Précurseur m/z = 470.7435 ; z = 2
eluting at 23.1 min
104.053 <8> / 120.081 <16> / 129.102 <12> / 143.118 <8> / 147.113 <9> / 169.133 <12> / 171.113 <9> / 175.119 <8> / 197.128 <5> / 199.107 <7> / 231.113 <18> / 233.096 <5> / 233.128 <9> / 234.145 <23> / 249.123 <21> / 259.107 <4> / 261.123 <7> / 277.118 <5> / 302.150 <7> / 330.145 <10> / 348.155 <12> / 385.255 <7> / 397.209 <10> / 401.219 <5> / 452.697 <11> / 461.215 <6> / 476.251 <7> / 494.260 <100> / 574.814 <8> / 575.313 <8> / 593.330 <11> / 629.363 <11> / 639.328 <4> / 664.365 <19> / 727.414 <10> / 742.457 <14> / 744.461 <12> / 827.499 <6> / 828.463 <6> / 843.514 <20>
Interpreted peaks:
Imm-F: 120.081
y1-H2O: 129.102
internal AV-CO: 143.118
y1: 147.113
internal VP-CO: 169.133
internal AV: 171.113
internal VP: 197.128
internal PY-CO: 233.128
y2: 234.145
a2: 249.123
b2-H2O: 259.107
internal PY: 261.123
b2: 277.118
b3-H2O: 330.145
b3: 348.155
y3: 397.209
y4-H2O: 476.251
y4: 494.260
y5-H2O: 575.313
y5: 593.330
y6: 664.365
Suggested sequence: EFAVPYSK (high)
Monoisotopic mass: 939.4702 Da
Precursor error: +2.4 ppm
Explained intensity: 65%
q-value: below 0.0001
Source protein: Peptidase M16 domain protein (Amuc_1312, B2URQ1)
Measured neutral mass: 939.472 Da
Residues the ladder does not order: E1-F2

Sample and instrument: The specimen is from Akkermansia muciniphila ATCC BAA-835. Digestion of the proteins employed trypsin. Fragment spectra were generated by HCD and measured on Orbitrap Exploris 480.